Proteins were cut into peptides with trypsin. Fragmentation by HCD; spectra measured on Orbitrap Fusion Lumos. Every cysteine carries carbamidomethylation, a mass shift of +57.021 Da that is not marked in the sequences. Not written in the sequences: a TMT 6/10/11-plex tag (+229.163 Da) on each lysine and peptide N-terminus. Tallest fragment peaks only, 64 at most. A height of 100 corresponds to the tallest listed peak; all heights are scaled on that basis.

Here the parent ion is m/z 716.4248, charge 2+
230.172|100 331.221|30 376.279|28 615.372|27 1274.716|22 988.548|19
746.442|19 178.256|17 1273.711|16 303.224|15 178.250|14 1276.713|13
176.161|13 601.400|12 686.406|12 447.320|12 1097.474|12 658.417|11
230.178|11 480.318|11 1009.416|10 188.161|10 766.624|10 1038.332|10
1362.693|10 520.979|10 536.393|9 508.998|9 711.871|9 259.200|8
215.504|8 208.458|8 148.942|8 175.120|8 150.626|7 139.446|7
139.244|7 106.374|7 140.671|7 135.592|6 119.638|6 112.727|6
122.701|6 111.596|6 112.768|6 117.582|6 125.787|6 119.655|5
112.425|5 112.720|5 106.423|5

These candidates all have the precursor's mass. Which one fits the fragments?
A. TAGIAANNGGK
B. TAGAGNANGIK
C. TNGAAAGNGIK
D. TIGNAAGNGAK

Select D (TIGNAAGNGAK). How many b and y ions match? 2 for A, 2 for B, 2 for C and 7 for D.

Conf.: 99%
Assignments: intact tag at 230.17, a1 at 303.22, b1 at 331.22, y1 at 376.28, y2 at 447.32, b4 at 615.37, a5 at 658.42, b5 at 686.41, y6 at 746.44, y9 at 988.55